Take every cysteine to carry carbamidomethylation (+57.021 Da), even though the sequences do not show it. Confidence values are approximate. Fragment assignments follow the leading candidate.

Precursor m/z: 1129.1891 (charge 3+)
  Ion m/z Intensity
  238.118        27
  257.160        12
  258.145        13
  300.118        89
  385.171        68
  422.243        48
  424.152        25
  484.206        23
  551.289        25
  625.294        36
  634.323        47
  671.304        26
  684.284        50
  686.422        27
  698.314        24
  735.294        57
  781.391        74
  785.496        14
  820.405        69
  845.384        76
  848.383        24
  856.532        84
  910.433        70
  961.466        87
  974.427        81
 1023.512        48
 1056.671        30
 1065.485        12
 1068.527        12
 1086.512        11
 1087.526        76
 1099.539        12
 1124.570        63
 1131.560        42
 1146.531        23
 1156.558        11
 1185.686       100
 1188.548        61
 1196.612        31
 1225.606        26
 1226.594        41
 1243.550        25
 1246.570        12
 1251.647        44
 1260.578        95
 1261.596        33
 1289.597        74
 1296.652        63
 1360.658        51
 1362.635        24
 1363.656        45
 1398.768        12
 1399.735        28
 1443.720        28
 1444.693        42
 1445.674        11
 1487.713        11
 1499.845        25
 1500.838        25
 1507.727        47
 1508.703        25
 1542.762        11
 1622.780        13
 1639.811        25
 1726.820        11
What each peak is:
* 422.24 = y(3)
* 551.29 = y(4)
* 698.31 = y(5)
* 845.38 = y(6)
* 974.43 = y(7)
* 1087.53 = y(8)
* 1188.55 = y(9)
* 1289.60 = y(10)
* 1360.66 = y(11)
* 1507.73 = y(12)
* 961.47 = b(8)
* 1260.58 = b(11)
* 257.16 = y(2)-H2O
* 258.15 = y(2)-NH3
* 634.32 = y(5)-CH4SO
* 781.39 = y(6)-CH4SO
* 910.43 = y(7)-CH4SO
* 1023.51 = y(8)-CH4SO
* 1124.57 = y(9)-CH4SO
* 1225.61 = y(10)-CH4SO
* 1296.65 = y(11)-CH4SO
* 1443.72 = y(12)-CH4SO
* 1243.55 = b(11)-NH3
* 300.12 = int. PSD
* 385.17 = int. PSAE
* 424.15 = int. EFM[+15.9949]
* 484.21 = int. PSDPS
Proposed peptide: LIKNEESM[+15.9949]PSDPSAESFFATTLEFM[+15.9949]EFQK (90%)
Modified residues: oxidation on M8 and oxidation on M25
Chemical formula: C150H225N33O52S2
Calculated monoisotopic mass: 3384.5418 Da
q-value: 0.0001
Neutral mass: 3384.545 Da

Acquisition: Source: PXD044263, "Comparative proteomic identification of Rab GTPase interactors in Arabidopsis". The sample analysed here came from Arabidopsis thaliana. Sample details: strain: Col-0; material: roots; treatment: naphthyl acetic acid; dose: 5 µM; time: 3 days after treatment (17 days growth); medium: 0.3x Murashige and Skoog, 1% sucrose, liquid; extract: anti-GFP co-immunoprecipitation of crosslinked microsomes. Peptides were generated by digestion with trypsin. Run on Q Exactive.